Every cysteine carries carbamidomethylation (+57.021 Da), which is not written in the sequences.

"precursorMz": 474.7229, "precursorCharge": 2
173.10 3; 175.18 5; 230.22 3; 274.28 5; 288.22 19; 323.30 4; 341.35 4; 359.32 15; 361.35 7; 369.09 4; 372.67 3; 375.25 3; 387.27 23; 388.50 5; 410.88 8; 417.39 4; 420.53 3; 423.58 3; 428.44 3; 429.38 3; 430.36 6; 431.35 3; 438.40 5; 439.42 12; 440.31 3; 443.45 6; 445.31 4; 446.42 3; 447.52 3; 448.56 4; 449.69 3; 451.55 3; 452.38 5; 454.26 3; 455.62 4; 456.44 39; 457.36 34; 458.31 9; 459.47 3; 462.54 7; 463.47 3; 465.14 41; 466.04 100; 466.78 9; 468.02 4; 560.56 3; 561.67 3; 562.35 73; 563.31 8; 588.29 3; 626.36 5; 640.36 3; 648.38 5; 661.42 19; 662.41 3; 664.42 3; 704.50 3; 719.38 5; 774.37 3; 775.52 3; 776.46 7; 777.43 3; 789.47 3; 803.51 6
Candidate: DGDVSNSVR
Reliability: 0.99
Not ruled out: none close
PTMs: none; Mass error: +0.4 ppm; Matched intensity: 47%; Backbone bonds with an ion: 6 of 8; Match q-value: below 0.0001; Order taken from the database: D1-G2, S5-N6
Marked peaks: b2 at 173.10, y1 at 175.18, y2 at 274.28, b3 at 288.22, y3 at 361.35, b4 at 387.27, parent-H2O 2+ at 466.04, y5 at 562.35, y5 M+1 at 563.31, b6 at 588.29, y6 at 661.42, y6 M+1 at 662.41, b8 at 774.37, y7 at 776.46, y7 M+1 at 777.43

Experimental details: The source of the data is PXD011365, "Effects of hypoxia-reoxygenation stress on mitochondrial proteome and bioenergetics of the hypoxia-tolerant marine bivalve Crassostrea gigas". The origin of the sample is Magallana gigas. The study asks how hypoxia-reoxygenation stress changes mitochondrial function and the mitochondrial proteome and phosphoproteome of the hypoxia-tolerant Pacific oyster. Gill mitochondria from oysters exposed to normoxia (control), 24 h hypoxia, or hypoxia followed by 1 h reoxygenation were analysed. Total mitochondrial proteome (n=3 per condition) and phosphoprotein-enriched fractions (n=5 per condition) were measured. Recorded for this sample: material: gill mitochondria; extract: phosphoprotein-enriched mitochondrial proteins. Enzymatic digestion was performed using trypsin. Fragment masses are of low resolution, good to about 0.5 m/z.